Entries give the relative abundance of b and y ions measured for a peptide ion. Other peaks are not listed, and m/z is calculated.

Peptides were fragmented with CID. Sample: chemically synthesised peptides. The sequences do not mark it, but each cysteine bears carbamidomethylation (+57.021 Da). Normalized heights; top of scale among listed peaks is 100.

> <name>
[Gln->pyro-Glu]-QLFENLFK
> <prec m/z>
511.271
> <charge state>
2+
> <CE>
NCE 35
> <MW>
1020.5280
	147.113 10 "y1"
	225.123 1 "b2"
	261.158 1 "y4²⁺"
	294.181 61 "y2"
	325.679 1 "y5²⁺"
	372.192 37 "b3"
	399.213 70 "y6²⁺"
	407.265 33 "y3"
	455.755 4 "y7²⁺"
	501.234 96 "b4"
	521.308 69 "y4"
	615.277 12 "b5"
	650.351 38 "y5"
	728.361 73 "b6"
	797.419 5 "y6"
	875.430 100 "b7"

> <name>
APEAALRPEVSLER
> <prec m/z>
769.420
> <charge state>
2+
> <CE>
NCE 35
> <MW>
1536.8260
	298.140 7 "b3"
	369.177 5 "b4"
	440.214 5 "b5"
	468.251 1 "b9²⁺"
	504.278 3 "y4"
	549.817 3 "y9²⁺"
	553.298 5 "b6"
	585.336 5 "y10²⁺"
	603.346 31 "y5"
	617.843 2 "b12²⁺"
	620.854 100 "y11²⁺"
	682.364 4 "b13²⁺"
	685.375 13 "y12²⁺"
	709.399 26 "b7"
	732.389 3 "y6"
	733.902 5 "y13²⁺"
	806.452 3 "b8"
	829.441 63 "y7"
	935.495 37 "b9"
	985.543 1 "y8"
	1034.563 7 "b10"
	1121.595 9 "b11"
	1234.679 9 "b12"
	1363.722 40 "b13"

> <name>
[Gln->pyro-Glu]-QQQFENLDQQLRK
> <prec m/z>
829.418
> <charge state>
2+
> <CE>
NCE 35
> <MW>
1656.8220
	240.098 8 "b2"
	303.214 9 "y2"
	368.156 69 "b3"
	416.298 12 "y3"
	450.767 1 "y7²⁺"
	507.788 8 "y8²⁺"
	515.225 34 "b4"
	544.357 58 "y4"
	572.309 6 "y9²⁺"
	644.267 14 "b5"
	645.844 19 "y10²⁺"
	672.415 100 "y5"
	709.873 12 "y11²⁺"
	756.365 8 "b12²⁺"
	758.310 8 "b6"
	773.902 8 "y12²⁺"
	787.442 64 "y6"
	871.394 54 "b7"
	900.526 29 "y7"
	986.421 3 "b8"
	1014.569 66 "y8"
	1114.480 1 "b9"
	1143.612 34 "y9"
	1242.539 3 "b10"
	1290.680 12 "y10"
	1355.623 6 "b11"
	1511.724 10 "b12"

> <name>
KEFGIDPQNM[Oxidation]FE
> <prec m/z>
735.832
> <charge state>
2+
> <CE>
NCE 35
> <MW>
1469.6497
	258.145 5 "b2"
	295.129 10 "y2"
	345.676 1 "b6²⁺"
	405.213 7 "b3"
	442.164 6 "y3"
	458.232 2 "b8²⁺"
	462.235 3 "b4"
	515.254 1 "b9²⁺"
	556.207 13 "y4"
	575.319 87 "b5"
	588.771 21 "b10²⁺"
	662.306 61 "b11²⁺"
	684.266 5 "y5"
	690.346 100 "b6"
	781.319 89 "y6"
	787.398 2 "b7"
	896.345 87 "y7"
	915.457 20 "b8"
	1009.430 3 "y8"
	1029.500 8 "b9"
	1066.451 10 "y9"
	1176.535 15 "b10"
	1213.519 7 "y10"
	1323.604 1 "b11"

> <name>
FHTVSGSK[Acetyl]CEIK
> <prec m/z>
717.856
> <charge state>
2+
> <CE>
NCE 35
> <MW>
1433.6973
	260.197 7 "y2"
	285.135 66 "b2"
	315.156 1 "b6²⁺"
	358.672 5 "b7²⁺"
	386.182 19 "b3"
	389.239 3 "y3"
	403.707 2 "y6²⁺"
	432.218 7 "y7²⁺"
	443.725 3 "b8²⁺"
	475.734 5 "y8²⁺"
	485.251 10 "b4"
	525.268 3 "y9²⁺"
	549.270 9 "y4"
	572.283 14 "b5"
	575.792 5 "y10²⁺"
	588.261 7 "b10²⁺"
	629.304 9 "b6"
	644.803 35 "b11²⁺"
	806.408 10 "y6"
	863.429 29 "y7"
	886.442 10 "b8"
	950.461 59 "y8"
	1046.472 4 "b9"
	1049.530 45 "y9"
	1150.577 100 "y10"
	1175.515 17 "b10"
	1287.636 3 "y11"
	1288.599 22 "b11"

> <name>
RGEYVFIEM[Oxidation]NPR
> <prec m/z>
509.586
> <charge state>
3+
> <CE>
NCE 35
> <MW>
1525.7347
	175.119 1 "y1"
	267.129 3 "y4²⁺"
	272.172 19 "y2"
	303.156 6 "b5²⁺"
	331.650 21 "y5²⁺"
	343.172 7 "b3"
	376.690 36 "b6²⁺"
	386.215 25 "y3"
	388.192 72 "y6²⁺"
	433.232 75 "b7²⁺"
	461.726 50 "y7²⁺"
	497.753 60 "b8²⁺"
	533.250 37 "y4"
	571.271 31 "b9²⁺"
	592.792 3 "y9²⁺"
	605.304 76 "b5"
	628.292 33 "b10²⁺"
	657.313 2 "y10²⁺"
	662.293 100 "y5"
	676.819 7 "b11²⁺"
	685.824 5 "y11²⁺"
	752.373 96 "b6"
	775.377 34 "y6"
	865.457 18 "b7"
	922.445 8 "y7"
	994.499 3 "b8"

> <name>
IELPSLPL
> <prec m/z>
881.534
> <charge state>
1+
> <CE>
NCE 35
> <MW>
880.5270
	356.218 1 "b3"
	526.324 14 "y5"
	540.303 10 "b5"
	639.408 7 "y6"
	653.387 100 "b6"
	750.440 1 "b7"

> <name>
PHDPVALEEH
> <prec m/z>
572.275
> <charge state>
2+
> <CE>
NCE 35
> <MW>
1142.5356
	235.119 71 "b2"
	285.119 9 "y2"
	350.146 32 "b3"
	414.162 11 "y3"
	430.219 2 "b8²⁺"
	447.199 1 "b4"
	455.219 7 "y8²⁺"
	494.740 8 "b9²⁺"
	523.749 64 "y9²⁺"
	527.246 24 "y4"
	546.267 63 "b5"
	598.283 14 "y5"
	617.304 9 "b6"
	697.352 2 "y6"
	730.388 29 "b7"
	794.404 100 "y7"
	859.431 20 "b8"
	909.431 80 "y8"
	988.473 35 "b9"

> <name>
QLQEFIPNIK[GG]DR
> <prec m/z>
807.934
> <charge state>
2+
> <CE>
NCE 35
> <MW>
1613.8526
	370.208 1 "b3"
	499.251 1 "b4"
	532.284 7 "y3"
	645.368 1 "y4"
	646.320 5 "b5"
	687.362 3 "y10²⁺"
	743.904 4 "y11²⁺"
	759.404 19 "b6"
	856.456 100 "b7"
	969.548 16 "y7"
	970.499 4 "b8"
	1083.583 1 "b9"
	1116.616 7 "y8"
	1245.659 4 "y9"
	1373.717 2 "y10"

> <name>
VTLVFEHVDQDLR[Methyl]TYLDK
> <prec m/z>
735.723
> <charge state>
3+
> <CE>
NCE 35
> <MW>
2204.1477
	262.140 2 "y2"
	314.207 3 "b3"
	375.224 1 "y3"
	413.276 3 "b4"
	461.771 54 "y7²⁺"
	463.261 1 "b8²⁺"
	583.314 13 "y9²⁺"
	639.335 3 "y5"
	640.828 6 "y10²⁺"
	689.387 5 "b6"
	690.362 9 "y11²⁺"
	698.859 3 "b12²⁺"
	758.891 17 "y12²⁺"
	783.917 2 "b13²⁺"
	823.413 25 "y13²⁺"
	826.446 2 "b7"
	896.947 100 "y14²⁺"
	915.973 4 "b15²⁺"
	922.536 4 "y7"
	925.514 3 "b8"
	946.481 56 "y15²⁺"
	972.515 7 "b16²⁺"
	1003.023 65 "y16²⁺"
	1030.028 28 "b17²⁺"
	1040.541 6 "b9"
	1053.547 15 "y17²⁺"
	1165.621 3 "y9"
	1280.648 2 "y10"
	1283.627 16 "b11"

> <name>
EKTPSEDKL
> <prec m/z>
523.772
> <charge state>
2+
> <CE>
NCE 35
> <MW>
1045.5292
	258.145 12 "b2"
	260.197 25 "y2"
	359.193 25 "b3"
	375.224 12 "y3"
	458.225 100 "b8²⁺"
	459.251 88 "y8²⁺"
	672.320 25 "b6"
	688.351 75 "y6"
	787.347 25 "b7"
	789.399 75 "y7"

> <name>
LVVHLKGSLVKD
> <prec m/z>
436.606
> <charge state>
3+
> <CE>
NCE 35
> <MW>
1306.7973
	134.045 2 "y1"
	213.160 13 "b2"
	262.140 3 "y2"
	312.228 1 "b3"
	345.737 2 "b6²⁺"
	361.208 4 "y3"
	373.724 3 "y7²⁺"
	374.247 2 "b7²⁺"
	417.763 16 "b8²⁺"
	430.266 7 "y8²⁺"
	449.287 2 "b4"
	474.292 3 "y4"
	498.795 13 "y9²⁺"
	523.840 5 "b10²⁺"
	548.330 100 "y10²⁺"
	561.324 3 "y5"
	562.371 3 "b5"
	587.887 9 "b11²⁺"
	597.864 18 "y11²⁺"
	618.346 6 "y6"
	746.441 2 "y7"
	834.520 4 "b8"
	859.525 3 "y8"

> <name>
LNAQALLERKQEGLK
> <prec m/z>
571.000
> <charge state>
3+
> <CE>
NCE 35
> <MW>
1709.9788
	228.134 14 "b2"
	299.171 9 "b3"
	427.230 2 "b4"
	429.761 5 "y7²⁺"
	446.261 1 "y4"
	494.283 9 "y8²⁺"
	498.267 5 "b5"
	505.293 2 "b9²⁺"
	550.825 16 "y9²⁺"
	607.367 29 "y10²⁺"
	611.351 2 "b6"
	642.885 46 "y11²⁺"
	697.891 3 "b12²⁺"
	702.414 2 "y6"
	706.915 29 "y12²⁺"
	724.435 3 "b7"
	726.402 3 "b13²⁺"
	742.433 100 "y13²⁺"
	782.944 8 "b14²⁺"
	799.455 27 "y14²⁺"

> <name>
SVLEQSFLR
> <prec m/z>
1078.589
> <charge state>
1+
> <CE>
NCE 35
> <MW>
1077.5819
	429.234 7 "b4"
	435.271 6 "y3"
	522.303 10 "y4"
	557.293 2 "b5"
	644.325 6 "b6"
	650.362 100 "y5"
	779.405 6 "y6"
	791.393 3 "b7"
	892.489 5 "y7"
	904.477 3 "b8"
	991.557 3 "y8"